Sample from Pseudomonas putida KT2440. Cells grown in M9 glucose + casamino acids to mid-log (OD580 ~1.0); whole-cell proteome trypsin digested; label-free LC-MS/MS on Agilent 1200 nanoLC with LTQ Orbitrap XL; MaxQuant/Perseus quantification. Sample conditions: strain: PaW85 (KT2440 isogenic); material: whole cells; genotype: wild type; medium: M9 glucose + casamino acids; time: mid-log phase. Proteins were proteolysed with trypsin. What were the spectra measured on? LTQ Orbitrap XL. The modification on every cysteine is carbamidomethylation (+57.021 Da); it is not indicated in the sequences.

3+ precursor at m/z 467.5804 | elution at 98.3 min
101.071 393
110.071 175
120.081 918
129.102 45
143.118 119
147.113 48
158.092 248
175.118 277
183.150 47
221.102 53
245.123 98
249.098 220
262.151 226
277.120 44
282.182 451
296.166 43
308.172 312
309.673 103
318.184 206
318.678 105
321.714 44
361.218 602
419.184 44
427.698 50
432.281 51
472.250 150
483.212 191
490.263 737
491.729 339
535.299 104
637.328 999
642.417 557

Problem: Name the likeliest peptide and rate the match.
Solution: AVHINTQFEVSR - 99%

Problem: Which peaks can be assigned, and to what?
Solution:
101.071 → Imm-Q
110.071 → Imm-H
120.081 → Imm-F
143.118 → a2
158.092 → y1-NH3
175.118 → y1
245.123 → y2-NH3
262.151 → y2
277.120 → int. FE
308.172 → b3
309.673 → b6-H2O++
318.678 → b6++
361.218 → y3
472.250 → y4-H2O
490.263 → y4
535.299 → b5
637.328 → y5

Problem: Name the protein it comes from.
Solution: Probable malate:quinone oxidoreductase 1 (mqo1, Q88PU7), residues 80 to 91.